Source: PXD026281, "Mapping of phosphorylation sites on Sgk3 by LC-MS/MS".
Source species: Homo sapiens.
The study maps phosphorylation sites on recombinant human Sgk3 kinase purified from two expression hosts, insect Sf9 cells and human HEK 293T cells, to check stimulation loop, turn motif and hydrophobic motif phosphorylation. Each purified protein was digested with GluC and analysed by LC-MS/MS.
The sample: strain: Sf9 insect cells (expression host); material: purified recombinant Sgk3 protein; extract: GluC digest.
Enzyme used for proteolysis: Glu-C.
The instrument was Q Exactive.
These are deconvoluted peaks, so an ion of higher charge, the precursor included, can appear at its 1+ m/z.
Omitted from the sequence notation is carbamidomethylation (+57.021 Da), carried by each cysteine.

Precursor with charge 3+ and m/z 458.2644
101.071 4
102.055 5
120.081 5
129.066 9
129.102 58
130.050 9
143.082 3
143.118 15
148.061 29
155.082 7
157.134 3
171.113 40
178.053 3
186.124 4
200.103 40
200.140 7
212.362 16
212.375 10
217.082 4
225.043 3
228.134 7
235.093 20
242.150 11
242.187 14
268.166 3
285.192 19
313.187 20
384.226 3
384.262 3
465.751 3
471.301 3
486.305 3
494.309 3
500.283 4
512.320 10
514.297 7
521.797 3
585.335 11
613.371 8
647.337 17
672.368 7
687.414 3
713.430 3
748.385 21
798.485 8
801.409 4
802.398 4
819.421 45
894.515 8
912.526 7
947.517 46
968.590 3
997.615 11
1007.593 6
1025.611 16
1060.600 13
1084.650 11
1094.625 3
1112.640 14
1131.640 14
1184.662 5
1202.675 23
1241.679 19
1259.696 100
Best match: LGAALKATGKNLSE
How sure: 99%
Mods: none; Elemental formula: C59H105N17O20; Share of listed intensity explained: 74%; Cleavages seen: 11 of 13; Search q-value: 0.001; Source protein: Calmodulin-like protein 5 (CALML5, Q9NZT1); Position in protein: 33-46; Protein's organism: Homo sapiens; Neutral mass: 1371.771 Da
Fragment ions:
101.071 4 internal-GA-28
102.055 5 imm(E)
120.081 5 ?
129.066 9 internal-GA
129.102 58 ?
130.050 9 y1-18
143.082 3 internal-AA
143.118 15 a2
148.061 29 y1
155.082 7 ?
157.134 3 ?
171.113 40 b2
178.053 3 ?
186.124 4 internal-GK
200.103 40 internal-GAA
200.140 7 internal-KA
212.362 16 ?
212.375 10 ?
217.082 4 y2-18
225.043 3 ?
228.134 7 internal-NL
235.093 20 y2
242.150 11 b3
242.187 14 internal-LK
268.166 3 ?
285.192 19 a4
313.187 20 b4
384.226 3 ?
384.262 3 internal-AALK
465.751 3 y9-17^2+
471.301 3 ?
486.305 3 ?
494.309 3 ?
500.283 4 ?
512.320 10 ?
514.297 7 ?
521.797 3 y10-18^2+
585.335 11 ?
613.371 8 b13^2+
647.337 17 y6
672.368 7 ?
687.414 3 ?
713.430 3 ?
748.385 21 y7
798.485 8 ?
801.409 4 y8-18
802.398 4 y8-17
819.421 45 y8
894.515 8 ?
912.526 7 ?
947.517 46 y9
968.590 3 ?
997.615 11 a11
1007.593 6 b11-18
1025.611 16 b11
1060.600 13 y10
1084.650 11 ?
1094.625 3 ?
1112.640 14 ?
1131.640 14 y11
1184.662 5 y12-18
1202.675 23 y12
1241.679 19 y13-18
1259.696 100 y13